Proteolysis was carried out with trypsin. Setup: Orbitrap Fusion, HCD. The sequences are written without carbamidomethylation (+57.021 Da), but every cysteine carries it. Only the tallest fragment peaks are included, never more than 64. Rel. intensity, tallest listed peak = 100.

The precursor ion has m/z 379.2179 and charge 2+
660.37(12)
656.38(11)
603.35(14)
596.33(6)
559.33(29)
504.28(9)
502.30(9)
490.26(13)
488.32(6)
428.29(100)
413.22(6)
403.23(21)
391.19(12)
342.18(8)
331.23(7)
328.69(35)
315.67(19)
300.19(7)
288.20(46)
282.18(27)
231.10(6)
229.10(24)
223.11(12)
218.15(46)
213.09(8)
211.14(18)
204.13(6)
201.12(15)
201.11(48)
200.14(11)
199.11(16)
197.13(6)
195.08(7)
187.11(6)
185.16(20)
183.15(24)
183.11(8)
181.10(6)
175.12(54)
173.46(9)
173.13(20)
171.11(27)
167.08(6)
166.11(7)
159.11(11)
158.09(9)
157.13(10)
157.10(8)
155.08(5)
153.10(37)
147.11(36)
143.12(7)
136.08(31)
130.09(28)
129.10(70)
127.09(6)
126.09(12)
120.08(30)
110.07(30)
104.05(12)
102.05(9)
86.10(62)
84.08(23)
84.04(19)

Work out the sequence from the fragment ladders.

Precursor at m/z 379.2179 and 2+, hence neutral mass 756.421 Da.

Stepping through the y ions from the C-terminus, beginning from water plus a proton (19.018):
y1 147.11: +128.09 = K
y2 218.15: +71.04 = A
y3 331.23: +113.08 = L/I
y4 428.29: +97.06 = P
y5 559.33: +131.04 = M
y6 656.38: +97.05 = P
Between the last y ion and the whole peptide (MH+): 101.05 = T

The match is the peptide TPMPIAK. Its calculated mass is 756.420 Da. The steps do not tell L from I, so the letters chosen there are not shown by the ladders.

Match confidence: 0.99
Peak assignments:
- 147.11: y1+
- 218.15: y2+
- 331.23: y3+
- 428.29: y4+
- 559.33: y5+
- 656.38: y6+
- 328.69: y6++
- 199.11: b2+
- 129.10: y1-H2O+
- 130.09: y1-NH3+
- 200.14: y2-H2O+
- 201.12: y2-NH3+
- 181.10: b2-H2O+
- 171.11: a2+
- 282.18: int. PIA
- 342.18: int. MPI
- 413.22: int. MPIA
- 84.08: K-NH3 immonium
- 86.10: L/I immonium
- 104.05: M immonium